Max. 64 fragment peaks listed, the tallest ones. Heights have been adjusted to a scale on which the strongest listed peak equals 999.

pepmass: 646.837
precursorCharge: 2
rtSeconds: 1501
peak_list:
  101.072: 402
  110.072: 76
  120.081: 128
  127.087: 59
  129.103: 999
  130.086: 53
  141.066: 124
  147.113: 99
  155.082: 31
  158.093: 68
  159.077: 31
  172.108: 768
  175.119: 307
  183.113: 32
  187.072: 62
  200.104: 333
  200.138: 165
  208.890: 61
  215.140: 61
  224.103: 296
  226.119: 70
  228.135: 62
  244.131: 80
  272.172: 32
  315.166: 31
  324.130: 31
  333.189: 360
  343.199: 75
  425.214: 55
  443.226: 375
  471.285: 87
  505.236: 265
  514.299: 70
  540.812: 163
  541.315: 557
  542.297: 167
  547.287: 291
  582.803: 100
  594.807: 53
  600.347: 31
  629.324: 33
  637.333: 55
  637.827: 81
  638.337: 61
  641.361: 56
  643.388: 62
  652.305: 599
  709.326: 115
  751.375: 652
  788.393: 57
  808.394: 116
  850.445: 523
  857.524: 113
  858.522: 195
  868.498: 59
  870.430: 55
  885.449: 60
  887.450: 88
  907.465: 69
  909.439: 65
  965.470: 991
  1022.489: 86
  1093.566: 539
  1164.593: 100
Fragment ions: a1 at 101.072, imm(F) at 120.081, int SA-18 at 141.066, y1-17 at 158.093, int SA at 159.077, a2 at 172.108, y1 at 175.119, b2 at 200.104, int AK at 200.138, int KD at 244.131, int AKD at 315.166, y3 at 333.189, int KDV at 343.199, b4-18 at 425.214, b4 at 443.226, y5 at 505.236, a5 at 514.299, b5 at 542.297, y10^2 at 547.287, y11^2 at 582.803, p-18^2 at 637.827, b6 at 641.361, y6 at 652.305, y7 at 751.375, y8 at 850.445, y9 at 965.470, y10 at 1093.566, y11 at 1164.593
Proposed peptide: [Carbamidomethyl]-AAKDVVFGDSAR, 0.85
Mods: carbamidomethylation on the N-terminus
Chemical formula: C55H89N17O19
Calculated monoisotopic mass: 1291.6521 Da
Bond coverage: 9 of 11
Measured neutral mass: 1291.659 Da

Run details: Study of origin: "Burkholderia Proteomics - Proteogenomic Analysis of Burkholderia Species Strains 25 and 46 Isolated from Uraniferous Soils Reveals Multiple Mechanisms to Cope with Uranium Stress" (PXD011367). The sample was obtained from Burkholderia sp. H5.7(2011). Conditions of this sample: strain: SRS-46; genome: SAMN08567954; material: cells; treatment: untreated (no uranium); dose: 0 µM uranium; time: 1 day; medium: 4 M medium with 0.04% yeast extract. The digesting enzyme was trypsin. MS instrument: Q Exactive.